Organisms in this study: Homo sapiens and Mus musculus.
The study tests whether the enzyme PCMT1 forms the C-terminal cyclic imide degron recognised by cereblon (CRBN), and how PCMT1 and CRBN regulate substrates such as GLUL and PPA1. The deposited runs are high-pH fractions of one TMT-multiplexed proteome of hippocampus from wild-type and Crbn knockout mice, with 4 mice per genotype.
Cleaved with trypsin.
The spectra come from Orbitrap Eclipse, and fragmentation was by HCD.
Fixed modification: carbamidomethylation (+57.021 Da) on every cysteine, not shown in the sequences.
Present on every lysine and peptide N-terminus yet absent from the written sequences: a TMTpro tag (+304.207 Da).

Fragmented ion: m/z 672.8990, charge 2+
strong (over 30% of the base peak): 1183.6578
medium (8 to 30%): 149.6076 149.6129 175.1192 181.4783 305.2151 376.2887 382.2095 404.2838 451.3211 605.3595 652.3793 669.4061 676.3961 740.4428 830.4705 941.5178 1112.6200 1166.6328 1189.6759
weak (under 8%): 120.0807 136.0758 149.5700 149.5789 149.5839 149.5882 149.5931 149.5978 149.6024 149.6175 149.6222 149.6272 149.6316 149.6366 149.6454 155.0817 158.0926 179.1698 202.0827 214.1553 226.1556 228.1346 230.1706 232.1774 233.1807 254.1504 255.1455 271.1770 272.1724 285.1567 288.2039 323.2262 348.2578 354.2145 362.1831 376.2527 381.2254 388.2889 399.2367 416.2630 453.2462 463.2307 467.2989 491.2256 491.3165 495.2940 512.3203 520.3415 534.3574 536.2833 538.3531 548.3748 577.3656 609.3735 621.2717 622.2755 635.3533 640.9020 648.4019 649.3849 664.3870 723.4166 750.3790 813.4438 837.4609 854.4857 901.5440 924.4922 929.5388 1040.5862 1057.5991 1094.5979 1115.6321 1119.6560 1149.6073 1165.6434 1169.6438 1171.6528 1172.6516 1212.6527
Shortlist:
1. VSNAPGVQIR - 0.99
Chemical formula: C52[13C]7H102N16[15N]2O17; Calculated mass: 1343.7846 Da; Precursor mass error: -0.8 ppm; Share of listed intensity explained: 41%; Measured neutral mass: 1343.783 Da; Residues the ladder does not order: P5-G6
Marked peaks: 175.1192: y1 | 288.2039: y2 | 416.2630: y3 | 669.4061: y6 | 740.4428: y7 | 854.4857: y8 | 941.5178: y9 | 404.2838: b1 | 491.3165: b2 | 605.3595: b3 | 676.3961: b4 | 830.4705: b6 | 929.5388: b7 | 1057.5991: b8 | 158.0926: y1-NH3 | 271.1770: y2-NH3 | 399.2367: y3-NH3 | 652.3793: y6-NH3 | 723.4166: y7-NH3 | 837.4609: y8-NH3 | 924.4922: y9-NH3 | 813.4438: b6-NH3 | 376.2887: a1 | 577.3656: a3 | 648.4019: a4 | 901.5440: a7 | 664.3870: prec-NH3^2 | 254.1504: internal-PGV | 285.1567: internal-GVQ | 382.2095: internal-PGVQ | 495.2940: internal-PGVQI | 305.2151: whole tag